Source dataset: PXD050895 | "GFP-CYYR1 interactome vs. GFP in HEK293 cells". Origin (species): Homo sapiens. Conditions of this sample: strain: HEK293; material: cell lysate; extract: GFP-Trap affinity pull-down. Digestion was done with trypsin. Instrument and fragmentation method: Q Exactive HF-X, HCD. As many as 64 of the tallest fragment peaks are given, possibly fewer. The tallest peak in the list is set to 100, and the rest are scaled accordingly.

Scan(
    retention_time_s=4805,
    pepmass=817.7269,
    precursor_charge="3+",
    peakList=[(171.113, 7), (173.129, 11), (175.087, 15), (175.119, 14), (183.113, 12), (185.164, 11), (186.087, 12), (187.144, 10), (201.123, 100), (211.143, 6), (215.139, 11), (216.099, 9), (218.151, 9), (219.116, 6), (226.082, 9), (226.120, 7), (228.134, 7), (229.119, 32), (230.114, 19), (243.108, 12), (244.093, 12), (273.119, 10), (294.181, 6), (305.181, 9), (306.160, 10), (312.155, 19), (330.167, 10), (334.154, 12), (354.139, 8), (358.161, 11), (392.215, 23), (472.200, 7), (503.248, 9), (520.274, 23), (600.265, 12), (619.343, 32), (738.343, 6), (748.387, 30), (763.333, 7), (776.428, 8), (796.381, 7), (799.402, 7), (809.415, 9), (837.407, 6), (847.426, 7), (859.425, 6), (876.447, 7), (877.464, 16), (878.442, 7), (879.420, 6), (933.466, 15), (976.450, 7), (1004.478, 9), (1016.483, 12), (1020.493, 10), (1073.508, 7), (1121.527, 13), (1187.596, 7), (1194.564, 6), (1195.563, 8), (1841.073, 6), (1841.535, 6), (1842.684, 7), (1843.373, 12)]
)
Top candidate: ISELGSQLSDEAVEDGLFHEFK picked at isotope +1 0.80
Matched peaks: 294.181: y2, 877.464: y7, 1121.527: y9, 1004.478: y18++, 201.123: b2, 330.167: b3, 183.113: b2-H2O, 312.155: b3-H2O, 173.129: a2, 273.119: int(GSQ)